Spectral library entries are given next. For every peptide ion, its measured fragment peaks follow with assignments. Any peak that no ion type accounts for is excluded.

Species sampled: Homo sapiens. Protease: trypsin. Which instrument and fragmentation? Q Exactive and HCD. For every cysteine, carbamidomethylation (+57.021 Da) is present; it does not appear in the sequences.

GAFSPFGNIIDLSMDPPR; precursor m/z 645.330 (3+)
175.121, 18 y1; 272.174, 3 y2; 276.139, 7 b3
351.220, 5 y3-18; 352.203, 3 y3-17; 363.174, 5 b4
369.229, 100 y3; 484.261, 8 y4; 529.279, 6 internal PFGNI
615.296, 7 y5; 642.363, 4 internal PFGNII; 702.326, 17 y6
761.340, 4 b8-17; 778.359, 4 b8; 815.423, 5 y7
874.412, 5 b9-17; 891.440, 7 b9; 930.444, 19 y8
1043.518, 8 y9; 1119.543, 4 b11
Confidence: 99%